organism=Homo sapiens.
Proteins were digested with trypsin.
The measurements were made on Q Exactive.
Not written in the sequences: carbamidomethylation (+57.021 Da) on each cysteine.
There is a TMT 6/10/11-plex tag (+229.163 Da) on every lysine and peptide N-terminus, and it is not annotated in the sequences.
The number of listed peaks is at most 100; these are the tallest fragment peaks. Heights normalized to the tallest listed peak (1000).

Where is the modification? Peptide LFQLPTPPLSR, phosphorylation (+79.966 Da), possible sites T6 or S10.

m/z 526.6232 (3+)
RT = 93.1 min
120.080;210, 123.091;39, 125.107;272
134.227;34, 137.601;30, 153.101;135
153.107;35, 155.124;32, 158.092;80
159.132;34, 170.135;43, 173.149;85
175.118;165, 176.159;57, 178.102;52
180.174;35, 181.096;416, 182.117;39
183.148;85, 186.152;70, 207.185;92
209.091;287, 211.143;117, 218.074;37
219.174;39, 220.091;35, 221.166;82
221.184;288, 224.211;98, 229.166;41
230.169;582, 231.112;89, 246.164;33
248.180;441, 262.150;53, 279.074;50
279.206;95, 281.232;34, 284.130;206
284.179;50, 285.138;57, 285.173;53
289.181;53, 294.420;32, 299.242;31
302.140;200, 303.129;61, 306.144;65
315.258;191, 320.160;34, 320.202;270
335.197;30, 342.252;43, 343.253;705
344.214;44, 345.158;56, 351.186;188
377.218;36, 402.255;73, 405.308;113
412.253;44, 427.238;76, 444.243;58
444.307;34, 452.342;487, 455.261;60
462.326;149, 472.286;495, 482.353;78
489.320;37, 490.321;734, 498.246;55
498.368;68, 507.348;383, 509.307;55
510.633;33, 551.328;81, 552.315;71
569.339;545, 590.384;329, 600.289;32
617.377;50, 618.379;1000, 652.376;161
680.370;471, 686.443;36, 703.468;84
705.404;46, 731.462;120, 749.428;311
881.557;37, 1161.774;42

Ion evidence (y(2) at 262.150, y(4) at 472.286 and y(5) at 569.339) fits T6, not S10. T6 is the site: LFQLPT[+79.9663]PPLSR.

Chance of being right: 90%
Peak identities: 175.118 (y(1)), 262.150 (y(2)), 472.286 (y(4)), 569.339 (y(5)), 285.173 (y(5)++), 343.253 (b(1)), 490.321 (b(2)), 618.379 (b(3)), 731.462 (b(4)), 158.092 (y(1)-NH3), 455.261 (y(4)-NH3), 551.328 (y(5)-H2O), 552.315 (y(5)-NH3), 652.376 (y(6)-H3PO4), 749.428 (y(7)-H3PO4), 315.258 (a(1)), 462.326 (a(2)), 590.384 (a(3)), 703.468 (a(4)), 183.148 (int(LP-CO)), 211.143 (int(LP)), 279.074 (int(PT[+79.9663])), 120.080 (immonium F), 230.169 (tag ion)